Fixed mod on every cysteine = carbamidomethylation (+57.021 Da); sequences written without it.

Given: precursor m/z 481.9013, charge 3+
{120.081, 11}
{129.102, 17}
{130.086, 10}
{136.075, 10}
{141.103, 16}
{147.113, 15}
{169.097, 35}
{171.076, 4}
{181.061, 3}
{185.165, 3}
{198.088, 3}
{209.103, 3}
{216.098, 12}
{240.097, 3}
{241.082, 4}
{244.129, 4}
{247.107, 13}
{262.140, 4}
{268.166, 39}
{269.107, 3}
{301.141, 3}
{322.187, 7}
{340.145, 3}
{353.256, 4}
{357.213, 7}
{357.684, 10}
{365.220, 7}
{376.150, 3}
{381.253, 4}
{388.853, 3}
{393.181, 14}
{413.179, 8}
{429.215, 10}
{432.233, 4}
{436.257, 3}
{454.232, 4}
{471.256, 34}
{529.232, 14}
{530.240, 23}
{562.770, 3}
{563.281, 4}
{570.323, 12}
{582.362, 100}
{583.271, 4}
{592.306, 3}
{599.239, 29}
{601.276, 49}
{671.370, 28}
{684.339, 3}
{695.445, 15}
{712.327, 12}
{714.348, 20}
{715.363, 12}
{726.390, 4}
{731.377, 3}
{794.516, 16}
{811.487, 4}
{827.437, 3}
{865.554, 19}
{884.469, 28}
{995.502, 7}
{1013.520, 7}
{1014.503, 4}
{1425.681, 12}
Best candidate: QSSQEGLLAHMDK
P(correct): 0.99
Could also be: n/a
Cleavages seen: 10 of 12; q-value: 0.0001; Neutral mass: 1442.682 Da
Labelled peaks:
129.102  y1-H2O
130.086  y1-NH3
147.113  y1
198.088  b2-H2O
216.098  b2
244.129  y2-H2O
262.140  y2
301.141  y5 2+
322.187  LAH internal
340.145  AHM internal
357.684  y6 2+
376.150  y3-NH3
393.181  y3
413.179  b4-H2O
530.240  y4
562.770  y10-NH3 2+
583.271  y5-H2O
599.239  b6-H2O
601.276  y5
712.327  b7-H2O
827.437  y7
884.469  y8
995.502  y9-H2O
1013.520  y9

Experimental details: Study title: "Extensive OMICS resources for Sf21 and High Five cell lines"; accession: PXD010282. Species in the dataset: Spodoptera frugiperda and Trichoplusia ni. The sample: strain: High Five; material: cells; extract: tryptic peptides, high pH reversed-phase prefractionated; method: MaxQuant Andromeda peak list, HCD FTMS. Proteolytic enzyme: trypsin. Charge deconvolution was applied to those fragments whose charge was readable.